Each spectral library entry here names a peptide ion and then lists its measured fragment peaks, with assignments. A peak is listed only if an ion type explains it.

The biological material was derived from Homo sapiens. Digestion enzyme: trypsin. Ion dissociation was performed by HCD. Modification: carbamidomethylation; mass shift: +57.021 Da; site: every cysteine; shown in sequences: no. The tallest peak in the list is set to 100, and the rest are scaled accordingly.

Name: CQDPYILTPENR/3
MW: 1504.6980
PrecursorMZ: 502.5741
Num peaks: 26
133.043 12 a1
136.076 100 immonium Y
158.092 5 y1-NH3
175.119 24 y1
187.144 60 internal LT-CO
215.139 14 internal LT
227.103 6 internal PE
233.129 6 internal PY-CO
249.160 47 internal YI-CO
258.132 21 y4++
261.124 8 internal PY
272.135 5 y2-NH3
277.154 13 internal YI
289.099 11 b2
289.162 19 y2
376.150 6 internal DPY
404.123 28 b3
418.206 9 y3
498.228 10 y4-NH3
515.253 57 y4
616.303 27 y5
636.243 9 a5
664.240 25 b5
711.383 12 y6-H2O
729.387 23 y6
777.318 19 b6
Reliability: 0.99

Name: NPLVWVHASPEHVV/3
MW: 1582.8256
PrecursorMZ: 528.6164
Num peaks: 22
110.071 100 immonium H
159.092 9 immonium W
183.150 6 internal PL-CO
184.108 5 a2
195.078 4 b2-NH3
211.144 6 internal PL
212.104 4 b2
217.155 7 y2
237.134 5 internal VH
286.154 8 internal VW
325.189 6 b3
354.214 6 y3
364.164 3 internal PEH
429.217 5 y8-H2O++
438.220 6 y8++
494.249 4 b9-NH3++
580.800 6 y10++
593.314 4 b5-NH3
630.326 3 y11++
667.346 9 y6
738.376 6 y7
875.441 8 y8
Reliability: 0.99

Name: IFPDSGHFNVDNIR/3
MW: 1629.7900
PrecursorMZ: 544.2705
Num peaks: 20
110.071 43 immonium H
120.080 100 immonium F
158.093 7 y1-NH3
175.118 35 y1
233.165 55 a2
261.160 10 b2
288.203 7 y2
402.250 14 y3
494.197 14 internal PDSGH
507.759 15 y8++
517.272 9 y4
579.787 19 y10++
616.335 19 y5
628.787 10 y11-NH3++
637.298 20 y11++
677.307 8 y12-NH3++
685.830 15 y12++
713.351 8 y6-NH3
730.385 36 y6
877.451 41 y7
Reliability: 0.99